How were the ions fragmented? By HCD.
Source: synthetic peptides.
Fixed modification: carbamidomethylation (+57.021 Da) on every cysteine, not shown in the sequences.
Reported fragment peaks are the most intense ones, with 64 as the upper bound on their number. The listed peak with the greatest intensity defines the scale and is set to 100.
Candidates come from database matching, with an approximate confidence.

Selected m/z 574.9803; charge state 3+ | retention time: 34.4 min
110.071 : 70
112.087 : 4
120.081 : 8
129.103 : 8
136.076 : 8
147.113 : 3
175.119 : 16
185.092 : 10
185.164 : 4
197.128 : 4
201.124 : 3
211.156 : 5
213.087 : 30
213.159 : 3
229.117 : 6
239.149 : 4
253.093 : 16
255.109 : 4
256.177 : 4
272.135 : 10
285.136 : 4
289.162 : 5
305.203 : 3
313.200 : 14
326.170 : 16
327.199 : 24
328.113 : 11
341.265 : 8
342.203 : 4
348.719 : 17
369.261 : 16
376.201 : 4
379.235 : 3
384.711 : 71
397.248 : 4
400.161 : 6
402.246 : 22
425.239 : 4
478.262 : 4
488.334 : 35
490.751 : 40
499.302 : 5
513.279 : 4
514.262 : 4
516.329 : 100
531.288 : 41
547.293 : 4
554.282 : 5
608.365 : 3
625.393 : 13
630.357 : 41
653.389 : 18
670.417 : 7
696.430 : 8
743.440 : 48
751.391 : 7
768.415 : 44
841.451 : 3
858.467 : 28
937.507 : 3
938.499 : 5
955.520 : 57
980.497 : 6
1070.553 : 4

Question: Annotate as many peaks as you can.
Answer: {"imm H": 110.071, "imm R-17": 112.087, "b2-17^2": 120.081, "y1": 175.119, "int(DP-28)": 185.092, "int(VI-28)": 185.164, "int(DL-28)": 201.124, "int(DP)": 213.087, "int(VI)": 213.159, "int(DL)": 229.117, "b2-17": 239.149, "int(HD)": 253.093, "b2": 256.177, "y2-17": 272.135, "int(FH)": 285.136, "y2": 289.162, "int(PDL)": 326.170, "b5^2": 327.199, "int(DPD)": 328.113, "a3": 341.265, "int(LVE)": 342.203, "b3": 369.261, "b6-17^2": 376.201, "b6^2": 384.711, "int(FHD)": 400.161, "y3": 402.246, "int(PDLV)": 425.239, "y8^2": 478.262, "a4": 488.334, "b8^2": 490.751, "b4-17": 499.302, "y4-18": 513.279, "y4-17": 514.262, "b4": 516.329, "y4": 531.288, "b9^2": 547.293, "int(PDLVE)": 554.282, "a5": 625.393, "y5": 630.357, "b5": 653.389, "y6": 743.440, "b6-17": 751.391, "b6": 768.415, "y7": 858.467, "y8-18": 937.507, "y8-17": 938.499, "y8": 955.520, "b8": 980.497, "y9": 1070.553}

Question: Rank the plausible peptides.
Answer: RVIFHDPDLVEINR - secure